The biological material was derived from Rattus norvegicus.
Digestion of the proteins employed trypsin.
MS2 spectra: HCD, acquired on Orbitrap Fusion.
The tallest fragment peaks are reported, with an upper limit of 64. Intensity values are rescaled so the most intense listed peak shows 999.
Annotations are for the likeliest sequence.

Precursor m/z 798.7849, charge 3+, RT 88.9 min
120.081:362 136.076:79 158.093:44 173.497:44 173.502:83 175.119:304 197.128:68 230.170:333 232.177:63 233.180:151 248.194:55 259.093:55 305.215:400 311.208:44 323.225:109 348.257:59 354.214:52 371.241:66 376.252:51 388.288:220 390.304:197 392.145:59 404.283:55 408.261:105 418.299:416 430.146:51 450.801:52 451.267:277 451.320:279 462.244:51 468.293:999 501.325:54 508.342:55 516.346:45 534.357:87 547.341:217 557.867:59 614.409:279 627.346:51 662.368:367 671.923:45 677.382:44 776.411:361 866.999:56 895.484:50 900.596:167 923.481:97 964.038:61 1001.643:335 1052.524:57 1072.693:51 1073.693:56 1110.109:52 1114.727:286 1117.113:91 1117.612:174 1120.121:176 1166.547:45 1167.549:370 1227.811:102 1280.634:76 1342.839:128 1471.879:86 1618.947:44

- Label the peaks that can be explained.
  175.119 [y1], 371.241 [y3], 468.293 [y4], 900.596 [y5], 450.801 [y5++], 1001.643 [y6], 501.325 [y6++], 1114.727 [y7], 557.867 [y7++], 1227.811 [y8], 614.409 [y8++], 1342.839 [y9], 671.923 [y9++], 1471.879 [y10], 1618.947 [y11], 866.999 [y12++], 418.299 [b1], 547.341 [b2], 662.368 [b3], 776.411 [b4], 923.481 [b5], 1052.524 [b6], 1167.549 [b7], 1280.634 [b8], 964.038 [b11++], 158.093 [y1-NH3], 354.214 [y3-NH3], 451.267 [y4-NH3], 390.304 [a1], 895.484 [a5], 197.128 [int. PV], 392.145 [int. FED], 516.346 [int. TK[TMTpro]-H2O], 534.357 [int. TK[TMTpro]], 120.081 [imm F], 305.215 [intact tag]

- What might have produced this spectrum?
  - [TMTpro]-IEDNFEDIITK[TMTpro]PPVR, probability 99%

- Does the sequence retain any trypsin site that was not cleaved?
  No, none.

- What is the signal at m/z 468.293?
  Peak at m/z 468.293, assigned y4: the last 4 residues (PPVR), charge 1+.

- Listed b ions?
  b1, b2, b3, b4, b5, b6, b7, b8 and b11.

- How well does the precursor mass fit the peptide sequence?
  Compared with the calculated m/z (798.7890), the error amounts to -5.1 ppm.